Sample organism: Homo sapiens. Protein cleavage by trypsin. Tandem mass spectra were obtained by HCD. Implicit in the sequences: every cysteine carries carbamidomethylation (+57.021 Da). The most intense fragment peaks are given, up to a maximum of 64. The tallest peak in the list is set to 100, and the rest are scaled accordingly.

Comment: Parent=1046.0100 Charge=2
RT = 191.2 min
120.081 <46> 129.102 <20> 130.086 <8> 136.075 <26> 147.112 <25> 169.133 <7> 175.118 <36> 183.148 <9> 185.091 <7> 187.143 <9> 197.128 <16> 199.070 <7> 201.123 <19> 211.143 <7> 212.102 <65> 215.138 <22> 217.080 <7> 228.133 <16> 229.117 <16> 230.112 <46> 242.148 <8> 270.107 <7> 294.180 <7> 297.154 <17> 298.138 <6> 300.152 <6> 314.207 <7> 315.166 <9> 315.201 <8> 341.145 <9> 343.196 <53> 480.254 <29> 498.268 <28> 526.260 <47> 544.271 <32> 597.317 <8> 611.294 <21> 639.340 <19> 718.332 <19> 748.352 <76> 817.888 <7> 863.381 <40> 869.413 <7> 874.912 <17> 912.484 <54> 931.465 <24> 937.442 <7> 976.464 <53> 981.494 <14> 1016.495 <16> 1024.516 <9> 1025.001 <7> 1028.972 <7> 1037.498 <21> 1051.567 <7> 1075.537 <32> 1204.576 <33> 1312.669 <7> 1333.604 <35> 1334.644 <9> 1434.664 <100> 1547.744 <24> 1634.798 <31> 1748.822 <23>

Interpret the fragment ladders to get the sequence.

Precursor at m/z 1046.0100 and 2+, hence neutral mass 2090.005 Da.

Beginning at water plus a proton (19.018), read the y ions from the C-terminus:
y1 175.118: +156.100 = R
y? 480.254: +305.136 = an open gap
y? 611.294: +131.040 = M
y? 748.352: +137.058 = H
y? 863.381: +115.029 = D
y? 976.464: +113.083 = L/I
y? 1075.537: +99.073 = V
y? 1204.576: +129.039 = E
y? 1333.604: +129.028 = E
y? 1434.664: +101.060 = T
y? 1547.744: +113.080 = L/I
y? 1748.822: +201.078 = possibly N + S (order not shown)
From the last y ion to the whole peptide (MH+): 342.19 = possibly R + W (order not shown)

Here is the b series, read from the N-terminus and starting from a proton (1.007):
b2 230.112: +229.105 = possibly Q + T (order not shown)
b3 343.196: +113.084 = L/I
b5 544.271: +201.075 = possibly N + S (order not shown)
b? 1016.495: +472.224 = an open gap

Result: <229.105>L<201.075>LTEEVLDHM<305.136>R, incomplete where a mass is shown. L is written for L/I.

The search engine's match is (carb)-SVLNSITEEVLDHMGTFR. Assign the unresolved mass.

- (carb)-SV: calculated 229.106, observed 229.105
- NS: calculated 201.075, observed 201.075
- GTF: calculated 305.138, observed 305.136
The peptide's calculated mass is 2090.010 Da.

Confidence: 99%
Fragment matches: 120.08 = F immonium, 175.12 = y1, 187.14 = int IT-CO, 197.13 = int IT-H2O, 201.12 = int SI, 212.10 = b2-H2O, 215.14 = int IT, 228.13 = int LN, 229.12 = int EV, 230.11 = b2, 297.15 = int LNS-H2O, 315.17 = int LNS, 315.20 = a3, 343.20 = b3, 480.25 = y4, 526.26 = b5-H2O, 544.27 = b5, 611.29 = y5, 639.34 = b6-H2O, 748.35 = y6, 817.89 = y14²⁺, 863.38 = y7, 874.91 = y15²⁺, 931.47 = y16²⁺, 976.46 = y8, 1016.50 = b9, 1037.50 = parent-NH3²⁺, 1075.54 = y9, 1204.58 = y10, 1333.60 = y11, 1434.66 = y12, 1547.74 = y13, 1634.80 = y14, 1748.82 = y15